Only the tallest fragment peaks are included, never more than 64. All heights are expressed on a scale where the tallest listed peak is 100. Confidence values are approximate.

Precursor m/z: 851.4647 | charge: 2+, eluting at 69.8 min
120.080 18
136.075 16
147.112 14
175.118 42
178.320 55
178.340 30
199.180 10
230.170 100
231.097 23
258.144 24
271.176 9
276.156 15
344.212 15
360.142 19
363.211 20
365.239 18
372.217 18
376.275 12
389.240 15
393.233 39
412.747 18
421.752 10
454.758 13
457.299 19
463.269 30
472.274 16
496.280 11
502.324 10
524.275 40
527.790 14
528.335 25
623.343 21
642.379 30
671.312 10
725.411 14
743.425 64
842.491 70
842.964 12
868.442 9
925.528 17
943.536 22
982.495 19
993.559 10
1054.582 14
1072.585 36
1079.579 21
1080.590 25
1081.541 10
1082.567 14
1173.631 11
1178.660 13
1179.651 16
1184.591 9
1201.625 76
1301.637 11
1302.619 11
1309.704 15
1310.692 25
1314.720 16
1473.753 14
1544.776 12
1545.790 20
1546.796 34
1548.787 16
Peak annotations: 230.170 (cleaved tag), 175.118 (y1), 524.275 (b2), 393.233 (b1), 1080.590 (y10 iso1), 623.343 (b3), 1079.579 (y10), 982.495 (b7), 365.239 (a1), 136.075 (immonium Y), 1309.704 (y12), 1178.660 (y11), 842.964 (precursor-NH3²⁺), 1301.637 (b10), 496.280 (a2), 1081.541 (b8), 868.442 (b6), 271.176 (y2-NH3)
Leading candidate: (tmt)-YMVSGTNVYGILR
Probability: 99%
PTMs: a TMT 6/10/11-plex tag on the N-terminus
Elemental formula: C74[13C]4H125N18[15N]O21S
Calculated monoisotopic mass: 1700.9123 Da
Precursor mass error: +1.5 ppm
Matched intensity: 30%
Bonds covered: 8 of 12
Source protein: GPI-anchor transamidase component GPAA1 (GPAA1, O43292)
Location: 122-134
Species: Homo sapiens

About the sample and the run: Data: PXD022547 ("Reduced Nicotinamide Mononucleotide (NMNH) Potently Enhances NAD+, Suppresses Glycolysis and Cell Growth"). Sample species: Homo sapiens. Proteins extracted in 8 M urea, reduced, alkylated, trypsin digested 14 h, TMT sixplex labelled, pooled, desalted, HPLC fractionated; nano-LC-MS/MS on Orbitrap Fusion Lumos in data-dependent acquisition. Proteolysis was carried out with trypsin. Setup: Orbitrap Fusion Lumos, HCD.